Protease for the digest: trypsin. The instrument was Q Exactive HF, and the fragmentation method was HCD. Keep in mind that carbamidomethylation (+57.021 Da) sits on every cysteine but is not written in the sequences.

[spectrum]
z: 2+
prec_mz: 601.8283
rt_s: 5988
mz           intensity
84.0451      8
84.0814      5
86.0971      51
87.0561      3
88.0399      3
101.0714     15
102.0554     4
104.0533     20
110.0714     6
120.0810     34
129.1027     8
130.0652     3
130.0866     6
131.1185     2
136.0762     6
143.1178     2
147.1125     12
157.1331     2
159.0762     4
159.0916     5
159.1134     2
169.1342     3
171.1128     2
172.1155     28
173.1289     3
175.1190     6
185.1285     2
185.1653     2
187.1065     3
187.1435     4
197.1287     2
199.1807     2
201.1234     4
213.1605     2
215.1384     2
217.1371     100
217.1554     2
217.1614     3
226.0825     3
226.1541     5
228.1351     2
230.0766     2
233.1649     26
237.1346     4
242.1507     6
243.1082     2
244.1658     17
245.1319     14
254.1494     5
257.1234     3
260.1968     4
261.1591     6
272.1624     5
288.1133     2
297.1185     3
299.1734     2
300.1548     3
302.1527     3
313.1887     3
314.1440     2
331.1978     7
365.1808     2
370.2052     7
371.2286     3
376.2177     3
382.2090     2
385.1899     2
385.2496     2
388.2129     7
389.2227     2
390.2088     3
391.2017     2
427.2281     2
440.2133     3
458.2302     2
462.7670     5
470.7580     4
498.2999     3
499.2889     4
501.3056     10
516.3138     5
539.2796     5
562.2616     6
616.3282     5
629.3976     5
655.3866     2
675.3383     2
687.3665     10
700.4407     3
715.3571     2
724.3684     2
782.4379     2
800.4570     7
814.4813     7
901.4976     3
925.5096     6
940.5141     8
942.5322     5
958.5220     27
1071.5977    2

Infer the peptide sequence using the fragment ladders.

Charge 2+ and m/z 601.8283 put the neutral mass of the precursor at 1201.642 Da.

y ladder, starting at 19.018 for water plus a proton, read from the C-terminus:
y1 147.1125: +128.0947 = K
y2 244.1658: +97.0533 = P
y3 331.1978: +87.0320 = S
y5 501.3056: +170.1078 = a gap (could be A + V, or G + L/I, in either order)
y6 616.3282: +115.0226 = D
y7 687.3665: +71.0383 = A
y8 800.4570: +113.0905 = L/I
y9 901.4976: +101.0406 = T
y10 958.5220: +57.0244 = G
y11 1071.5977: +113.0757 = L/I
Beyond the last y ion, up to the whole peptide (MH+): 131.05 = M

We read the b series from the N-terminus, starting from a proton (1.007):
b2 245.1319: +244.1246 = a gap (could be F + P, or L/I + M, in either order)
b3 302.1527: +57.0208 = G

Result: MLGTLAD[gap 170.1078]SPK, incomplete where a mass is shown. I and L are not distinguished.

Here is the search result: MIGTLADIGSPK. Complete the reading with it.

Gap 170.1078 -> IG (170.106)
Total: 1201.638 Da calculated, 1201.642 Da from the precursor.

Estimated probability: 99%
Fragment ions:
84.0814 immonium K-NH3
86.0971 immonium L/I
88.0399 immonium D
104.0533 immonium M
129.1027 y(1)-H2O
130.0866 y(1)-NH3
143.1178 internal IG-CO
147.1125 y(1)
157.1331 internal LA-CO
159.0762 internal GT
171.1128 internal IG
185.1285 internal LA
187.1435 internal TL-CO
197.1287 internal TL-H2O
215.1384 internal TL
217.1371 a(2)
226.1541 y(2)-H2O
244.1658 y(2)
245.1319 b(2)
254.1494 internal IGT-H2O
272.1624 internal IGT
300.1548 y(6)-NH3 2+
302.1527 b(3)
313.1887 y(3)-H2O
331.1978 y(3)
370.2052 y(4)-H2O
385.1899 b(4)-H2O
470.7580 y(10)-H2O 2+
501.3056 y(5)
616.3282 y(6)
687.3665 y(7)
782.4379 y(8)-H2O
800.4570 y(8)
901.4976 y(9)
940.5141 y(10)-H2O
958.5220 y(10)
1071.5977 y(11)
Probable co-eluting peptide: FLQNAIQQLK, charge 2, m/z 601.85; its peaks: y(2) 260.1968, b(2) 261.1591, y(4) 516.3138, y(5) 629.3976, y(7) 814.4813, y(8) 942.5322